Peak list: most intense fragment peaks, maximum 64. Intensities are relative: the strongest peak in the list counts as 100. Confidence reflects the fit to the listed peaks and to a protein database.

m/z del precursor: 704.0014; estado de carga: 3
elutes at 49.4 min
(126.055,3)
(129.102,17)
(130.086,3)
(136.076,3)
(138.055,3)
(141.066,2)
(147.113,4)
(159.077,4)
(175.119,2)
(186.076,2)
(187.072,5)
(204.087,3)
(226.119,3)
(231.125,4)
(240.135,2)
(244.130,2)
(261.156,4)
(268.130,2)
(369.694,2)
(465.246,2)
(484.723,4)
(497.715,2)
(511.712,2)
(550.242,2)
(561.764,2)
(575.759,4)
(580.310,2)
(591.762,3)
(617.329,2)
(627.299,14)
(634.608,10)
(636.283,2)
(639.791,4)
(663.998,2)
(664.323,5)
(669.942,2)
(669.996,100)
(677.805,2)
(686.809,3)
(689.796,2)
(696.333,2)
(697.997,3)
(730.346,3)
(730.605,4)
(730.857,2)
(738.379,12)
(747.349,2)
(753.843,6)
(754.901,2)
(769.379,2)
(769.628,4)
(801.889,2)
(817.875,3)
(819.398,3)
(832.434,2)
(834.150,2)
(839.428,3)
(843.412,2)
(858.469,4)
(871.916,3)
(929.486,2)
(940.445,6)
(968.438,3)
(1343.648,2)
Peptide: RVHAC(+57.02)QSEMTATPPNPEGK
Confidence in the match: 0.90
Other contenders: none in contention
PTMs: carbamidomethylation on C5 | Calculated monoisotopic mass: 2108.9732 Da | Mass error: +4.4 ppm | Intensity explained: 25% | Bonds covered: 5 of 18 | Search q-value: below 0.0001
What each peak is: 129.102 (y1-H2O); 130.086 (y1-NH3); 147.113 (y1); 369.694 (y7++); 484.723 (b8++); 550.242 (b9++); 591.762 (b10-H2O++); 627.299 (y12-H2O++); 636.283 (b11++); 677.805 (b12-H2O++); 686.809 (b12++); 697.997 (precursor-H2O+++); 738.379 (y7); 839.428 (y8); 940.445 (a8); 968.438 (b8)

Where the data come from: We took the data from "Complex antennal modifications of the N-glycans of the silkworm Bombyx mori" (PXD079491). The specimen is from Bombyx mori. The sample: extract: HILIC glycopeptide enrichment, trypsin in-solution digest. Proteolysis: trypsin. Measured on Q Exactive HF (HCD).